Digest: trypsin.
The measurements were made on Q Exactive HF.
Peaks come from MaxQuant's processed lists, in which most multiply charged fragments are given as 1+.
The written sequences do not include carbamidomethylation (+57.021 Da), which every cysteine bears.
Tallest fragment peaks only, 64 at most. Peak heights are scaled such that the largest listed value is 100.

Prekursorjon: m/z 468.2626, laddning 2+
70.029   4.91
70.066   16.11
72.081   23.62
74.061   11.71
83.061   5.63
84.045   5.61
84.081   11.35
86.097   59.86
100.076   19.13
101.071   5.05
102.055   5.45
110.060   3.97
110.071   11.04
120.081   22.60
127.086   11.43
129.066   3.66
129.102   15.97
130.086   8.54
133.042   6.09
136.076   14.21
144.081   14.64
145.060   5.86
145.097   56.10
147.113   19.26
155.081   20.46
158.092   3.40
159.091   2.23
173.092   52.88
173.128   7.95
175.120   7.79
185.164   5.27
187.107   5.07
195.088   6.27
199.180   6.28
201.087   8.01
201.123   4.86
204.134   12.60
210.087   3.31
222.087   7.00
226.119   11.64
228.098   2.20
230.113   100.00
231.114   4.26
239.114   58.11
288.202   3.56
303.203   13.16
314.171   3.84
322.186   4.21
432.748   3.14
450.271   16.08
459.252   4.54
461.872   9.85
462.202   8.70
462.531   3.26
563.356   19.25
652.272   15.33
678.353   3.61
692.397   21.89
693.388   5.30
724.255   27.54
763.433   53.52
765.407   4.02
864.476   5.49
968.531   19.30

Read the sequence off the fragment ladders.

From precursor m/z 468.2626 and charge 2+, the neutral mass comes to 934.511 Da.

y ions: C-terminus first, starting mass water plus a proton (19.018):
y1 147.113: +128.095 = K
y ion 303.203: +156.090 = possibly R, or G + V (order not shown)
y ion 450.271: +147.068 = F
y ion 563.356: +113.085 = L/I
y ion 692.397: +129.041 = E
y ion 763.433: +71.036 = A
y ion 864.476: +101.043 = T
From the last y ion to the intact peptide (MH+): 71.04 = A

These steps get as far as ATAELF<156.090>K, leaving the gaps open. L is written for L/I.

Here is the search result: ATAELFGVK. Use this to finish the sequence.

156.090 Da is GV, whose residues add up to 156.090.
Whole peptide: calculated 934.512 Da, measured 934.511.

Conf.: 98%
Ions assigned: [(72.081, "immonium V"), (74.061, "immonium T"), (84.045, "immonium E-H2O"), (84.081, "immonium K-NH3"), (86.097, "immonium L/I"), (102.055, "immonium E"), (120.081, "immonium F"), (129.102, "y1-H2O"), (130.086, "y1-NH3"), (145.097, "a2"), (147.113, "y1"), (155.081, "b2-H2O"), (173.092, "b2"), (201.087, "int AE"), (226.119, "b3-H2O"), (303.203, "y3"), (314.171, "int AEL"), (432.748, "y8 2+"), (450.271, "y4"), (563.356, "y5"), (692.397, "y6"), (763.433, "y7"), (864.476, "y8")]